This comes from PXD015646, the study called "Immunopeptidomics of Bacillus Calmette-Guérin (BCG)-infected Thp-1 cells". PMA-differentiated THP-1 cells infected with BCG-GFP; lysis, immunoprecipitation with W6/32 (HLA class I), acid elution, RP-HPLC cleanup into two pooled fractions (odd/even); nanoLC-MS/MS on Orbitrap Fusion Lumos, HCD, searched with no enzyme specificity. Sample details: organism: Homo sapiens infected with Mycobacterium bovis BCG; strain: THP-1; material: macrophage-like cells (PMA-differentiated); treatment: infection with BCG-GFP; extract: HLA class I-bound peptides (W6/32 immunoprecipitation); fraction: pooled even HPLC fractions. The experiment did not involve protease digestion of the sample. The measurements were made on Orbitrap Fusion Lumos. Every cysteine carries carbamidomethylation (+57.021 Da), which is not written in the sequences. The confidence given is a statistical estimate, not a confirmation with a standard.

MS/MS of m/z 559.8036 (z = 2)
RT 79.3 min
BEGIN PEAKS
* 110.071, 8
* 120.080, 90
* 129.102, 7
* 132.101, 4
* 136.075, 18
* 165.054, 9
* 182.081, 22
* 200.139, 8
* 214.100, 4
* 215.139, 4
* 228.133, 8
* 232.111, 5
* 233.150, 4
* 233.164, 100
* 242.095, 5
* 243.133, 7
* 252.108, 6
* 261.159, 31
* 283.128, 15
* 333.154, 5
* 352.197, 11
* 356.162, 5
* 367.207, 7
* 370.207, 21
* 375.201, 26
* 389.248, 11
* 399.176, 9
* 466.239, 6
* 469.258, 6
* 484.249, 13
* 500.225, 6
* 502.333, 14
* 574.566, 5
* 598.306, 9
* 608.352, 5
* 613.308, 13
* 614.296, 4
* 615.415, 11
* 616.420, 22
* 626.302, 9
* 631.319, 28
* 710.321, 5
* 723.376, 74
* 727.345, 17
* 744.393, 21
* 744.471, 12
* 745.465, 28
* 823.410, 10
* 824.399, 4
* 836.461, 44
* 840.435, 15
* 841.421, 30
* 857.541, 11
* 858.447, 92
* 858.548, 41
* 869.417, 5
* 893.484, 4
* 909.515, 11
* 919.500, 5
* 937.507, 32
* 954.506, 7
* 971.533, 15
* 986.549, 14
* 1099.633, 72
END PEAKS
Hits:
- FLNLFNHTL	99%
Modified residues: none; Calculated monoisotopic mass: 1117.5920 Da; Precursor error: +0.6 ppm; Explained intensity: 48%; Backbone bonds with an ion: 8 of 8; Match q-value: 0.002; From protein: Osteopetrosis-associated transmembrane protein 1 (OSTM1, Q86WC4); Location: 189-197; Observed mass: 1117.593 Da; Stretches of unproven order: none
Fragment annotation: 110.071 = imm. H | 120.080 = imm. F | 132.101 = y1 | 200.139 = int. LN-CO | 215.139 = y2-H2O | 228.133 = int. LN | 233.150 = y2 | 233.164 = a2 | 252.108 = int. NH | 261.159 = b2 | 352.197 = y3-H2O | 370.207 = y3 | 375.201 = b3 | 399.176 = int. FNH | 466.239 = y4-H2O | 484.249 = y4 | 500.225 = int. FNHT | 613.308 = y5-H2O | 614.296 = y5-NH3 | 631.319 = y5 | 840.435 = y7-H2O | 841.421 = y7-NH3 | 858.447 = y7 | 954.506 = y8-NH3 | 971.533 = y8